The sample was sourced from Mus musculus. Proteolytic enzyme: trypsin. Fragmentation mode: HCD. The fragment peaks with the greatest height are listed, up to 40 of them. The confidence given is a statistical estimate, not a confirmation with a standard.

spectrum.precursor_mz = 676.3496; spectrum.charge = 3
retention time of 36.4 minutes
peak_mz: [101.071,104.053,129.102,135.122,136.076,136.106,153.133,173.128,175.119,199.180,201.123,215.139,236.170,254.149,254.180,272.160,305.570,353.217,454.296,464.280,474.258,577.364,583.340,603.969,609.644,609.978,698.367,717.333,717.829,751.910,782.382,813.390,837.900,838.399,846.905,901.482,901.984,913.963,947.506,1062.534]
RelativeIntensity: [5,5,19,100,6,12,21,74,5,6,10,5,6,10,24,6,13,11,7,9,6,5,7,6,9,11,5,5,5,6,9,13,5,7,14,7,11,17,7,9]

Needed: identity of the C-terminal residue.
It is lysine (K).

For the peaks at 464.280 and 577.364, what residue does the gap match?
A residue mass of 113.084, that of leucine or isoleucine (L/I), matches the observed gap of 113.084.

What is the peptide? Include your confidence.
SLK[Label:13C(6)]ELQEMDK[Label:13C(6)]DDESLTK[Label:13C(6)]
Match confidence: 99%

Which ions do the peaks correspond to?
101.071,Imm-Q
104.053,Imm-M
135.122,y1-H2O
136.106,y1-NH3
153.133,y1
173.128,a2
201.123,b2
215.139,internal LT
236.170,y2-H2O
254.180,y2
353.217,b6^2
454.296,y4
464.280,b4
474.258,y8^2
577.364,b5
583.340,y5
609.644,y15^3
609.978,y15^3 iso1
698.367,y6
717.333,y12-NH3^2
717.829,y12-NH3^2 iso1
782.382,y13^2
813.390,y7
837.900,y14-H2O^2
838.399,y14-NH3^2
846.905,y14^2
913.963,y15^2
947.506,y8
1062.534,y9